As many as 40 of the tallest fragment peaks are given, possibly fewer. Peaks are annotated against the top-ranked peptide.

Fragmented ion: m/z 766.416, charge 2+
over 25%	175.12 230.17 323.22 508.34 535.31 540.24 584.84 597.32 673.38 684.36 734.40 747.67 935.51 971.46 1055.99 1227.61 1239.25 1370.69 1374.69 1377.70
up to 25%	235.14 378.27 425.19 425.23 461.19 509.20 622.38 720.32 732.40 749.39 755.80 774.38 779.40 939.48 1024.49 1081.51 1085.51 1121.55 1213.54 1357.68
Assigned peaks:
508.34,y2
622.38,y3
935.51,y6
597.32,b2
684.36,b3
1024.49,b6
1081.51,b7
734.40,y4-NH3
First choice: [+304.2071]-YESPENGK[+304.2071]
Match confidence: firm
Other candidates: n/a
Mods: a TMTpro tag on the N-terminus and a TMTpro tag on K8 | Formula: C55[13C]14H108N12[15N]4O22 | Monoisotopic mass: 1530.8175 Da | Cleavages seen: 5 of 7 | Measured neutral mass: 1530.817 Da

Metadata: Species of origin: Homo sapiens. Sample details: run type: fraction series; material: spinal cord tissue; extract: high-pH reversed-phase peptide fraction; fraction: 60. Digestion protease: trypsin. How were the spectra acquired? On Orbitrap Astral, using HCD.